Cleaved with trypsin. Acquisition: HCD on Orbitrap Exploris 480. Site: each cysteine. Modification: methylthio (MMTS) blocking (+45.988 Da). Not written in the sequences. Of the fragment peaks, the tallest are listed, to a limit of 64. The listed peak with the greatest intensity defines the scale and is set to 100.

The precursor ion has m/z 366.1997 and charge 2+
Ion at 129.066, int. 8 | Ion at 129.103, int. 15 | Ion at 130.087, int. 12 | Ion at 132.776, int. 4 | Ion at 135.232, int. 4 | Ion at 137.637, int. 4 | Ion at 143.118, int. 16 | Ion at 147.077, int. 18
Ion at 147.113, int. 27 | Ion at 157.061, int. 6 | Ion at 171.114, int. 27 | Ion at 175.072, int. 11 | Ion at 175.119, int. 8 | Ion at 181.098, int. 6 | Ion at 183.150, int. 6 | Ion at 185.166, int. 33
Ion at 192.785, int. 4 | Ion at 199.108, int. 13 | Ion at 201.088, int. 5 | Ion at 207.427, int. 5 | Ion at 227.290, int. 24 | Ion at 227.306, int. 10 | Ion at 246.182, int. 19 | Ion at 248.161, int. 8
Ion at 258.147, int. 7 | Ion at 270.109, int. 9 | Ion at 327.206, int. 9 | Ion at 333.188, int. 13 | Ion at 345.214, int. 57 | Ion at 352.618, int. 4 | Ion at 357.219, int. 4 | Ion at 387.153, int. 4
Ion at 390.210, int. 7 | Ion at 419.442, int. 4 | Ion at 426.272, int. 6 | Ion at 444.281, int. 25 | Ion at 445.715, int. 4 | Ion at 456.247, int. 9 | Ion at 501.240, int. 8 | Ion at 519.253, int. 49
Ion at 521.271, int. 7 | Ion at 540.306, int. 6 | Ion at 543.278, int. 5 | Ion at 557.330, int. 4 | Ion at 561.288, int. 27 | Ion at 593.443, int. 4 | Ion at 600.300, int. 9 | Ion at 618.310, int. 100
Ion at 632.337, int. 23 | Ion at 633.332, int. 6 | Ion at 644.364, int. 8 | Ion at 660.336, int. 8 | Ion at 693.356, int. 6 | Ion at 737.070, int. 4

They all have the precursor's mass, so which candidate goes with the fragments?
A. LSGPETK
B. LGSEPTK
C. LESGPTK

Selected: B, LGSEPTK. Tally of matched b and y ions: 4 for A, 7 for B and 4 for C.

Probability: 98%
Fragment annotation: 147.113 is y(1) | 248.161 is y(2) | 345.214 is y(3) | 561.288 is y(5) | 618.310 is y(6) | 171.114 is b(2) | 258.147 is b(3) | 129.103 is y(1)-18 | 130.087 is y(1)-17 | 327.206 is y(3)-18 | 456.247 is y(4)-18 | 543.278 is y(5)-18 | 600.300 is y(6)-18 | 143.118 is a(2) | 181.098 is int PT-18 | 199.108 is int PT